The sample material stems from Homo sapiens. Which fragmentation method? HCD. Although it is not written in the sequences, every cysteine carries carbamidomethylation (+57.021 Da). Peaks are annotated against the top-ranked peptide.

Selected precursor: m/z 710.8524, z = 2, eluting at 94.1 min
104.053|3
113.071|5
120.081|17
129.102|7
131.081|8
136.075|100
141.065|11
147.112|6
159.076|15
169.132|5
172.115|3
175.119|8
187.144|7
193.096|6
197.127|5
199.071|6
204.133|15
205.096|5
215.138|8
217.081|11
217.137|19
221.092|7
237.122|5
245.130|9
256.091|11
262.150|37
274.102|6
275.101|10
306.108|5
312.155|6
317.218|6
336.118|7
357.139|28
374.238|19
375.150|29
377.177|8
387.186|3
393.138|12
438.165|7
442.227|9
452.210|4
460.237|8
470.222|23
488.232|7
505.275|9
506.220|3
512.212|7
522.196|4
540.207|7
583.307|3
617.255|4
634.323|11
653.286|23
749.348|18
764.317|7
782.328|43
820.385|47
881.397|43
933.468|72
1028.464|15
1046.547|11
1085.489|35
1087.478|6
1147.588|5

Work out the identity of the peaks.
immonium M 104.053
y1-H2O 129.102
a2 131.081
b2-H2O 141.065
y1 147.112
b2 159.076
y2 204.133
b3-H2O 256.091
b3 274.102
y3 317.218
b4-H2O 357.139
y4 374.238
b4 375.150
a5 460.237
b5-H2O 470.222
b5 488.232
y5 505.275
b6-H2O 583.307
y6 634.323
y7 749.348
y8 820.385
y9 933.468
y10 1046.547
y11 1147.588

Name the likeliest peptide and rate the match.
GTDTILADEMGLGK [99%]

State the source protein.
Chromodomain-helicase-DNA-binding protein 5 (CHD5, Q8TDI0), residues 718 to 731 (not unique: other genes encoding it, 2).

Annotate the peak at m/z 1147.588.
The ion y11 accounts for m/z 1147.588: the last 11 residues (TILADEMGLGK), charge 1+.

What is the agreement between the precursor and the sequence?
The expected m/z is 710.8530, making the error -0.9 ppm.

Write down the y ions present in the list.
y1, y2, y3, y4, y5, y6, y7, y8, y9, y10 and y11.